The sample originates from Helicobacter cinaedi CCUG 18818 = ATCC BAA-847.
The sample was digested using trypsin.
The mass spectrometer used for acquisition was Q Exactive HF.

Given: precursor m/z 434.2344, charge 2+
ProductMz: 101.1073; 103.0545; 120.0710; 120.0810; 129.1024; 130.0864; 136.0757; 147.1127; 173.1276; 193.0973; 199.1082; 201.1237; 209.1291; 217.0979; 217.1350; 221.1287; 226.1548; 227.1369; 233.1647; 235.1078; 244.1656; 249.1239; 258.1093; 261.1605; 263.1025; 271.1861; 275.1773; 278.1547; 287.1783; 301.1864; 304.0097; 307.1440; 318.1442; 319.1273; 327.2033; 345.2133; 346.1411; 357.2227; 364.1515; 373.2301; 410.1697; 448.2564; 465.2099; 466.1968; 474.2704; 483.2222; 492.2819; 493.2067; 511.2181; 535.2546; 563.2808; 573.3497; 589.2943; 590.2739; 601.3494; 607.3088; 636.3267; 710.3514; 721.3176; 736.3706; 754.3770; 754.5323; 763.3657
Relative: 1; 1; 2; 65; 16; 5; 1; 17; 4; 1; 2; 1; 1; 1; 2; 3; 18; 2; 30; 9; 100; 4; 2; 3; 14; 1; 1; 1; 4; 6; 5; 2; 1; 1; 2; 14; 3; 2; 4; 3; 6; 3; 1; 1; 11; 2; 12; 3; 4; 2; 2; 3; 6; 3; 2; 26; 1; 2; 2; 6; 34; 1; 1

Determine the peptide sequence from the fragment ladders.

Neutral mass 866.454 Da (precursor m/z 434.2344, 2+).

We read the y series from the C-terminus, starting from water plus a proton (19.018):
y1 147.1127: +128.0949 = K
y2 244.1656: +97.0529 = P
y3 345.2133: +101.0477 = T
y4 492.2819: +147.0686 = F
y5 607.3088: +115.0269 = D
y6 754.3770: +147.0682 = F
How far from the last y ion to MH+? 113.08 = L/I

We match the spectrum to IFDFTPK, calculated mass 866.454 Da. The steps do not tell L from I, so the letters chosen there are not shown by the ladders.

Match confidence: near certain
Fragment assignments: 101.1073 = immonium K, 120.0810 = immonium F, 129.1024 = y1-H2O, 130.0864 = y1-NH3, 147.1127 = y1, 199.1082 = int. TP, 221.1287 = int. FT-CO, 226.1548 = y2-H2O, 227.1369 = y2-NH3, 233.1647 = a2, 235.1078 = int. FD-CO, 244.1656 = y2, 249.1239 = int. FT, 261.1605 = b2, 263.1025 = int. FD, 327.2033 = y3-H2O, 345.2133 = y3, 346.1411 = int. DFT-H2O, 364.1515 = int. DFT, 410.1697 = int. FDF, 474.2704 = y4-H2O, 492.2819 = y4, 511.2181 = int. FDFT, 589.2943 = y5-H2O, 607.3088 = y5, 736.3706 = y6-H2O, 754.3770 = y6
Likely interfering peptide: SLRPFPFKEVGEAMK (4+), giving 201.1237 = b2, 278.1547 = y2, 357.2227 = b3, 535.2546 = y5, 601.3494 = b5, 763.3657 = y7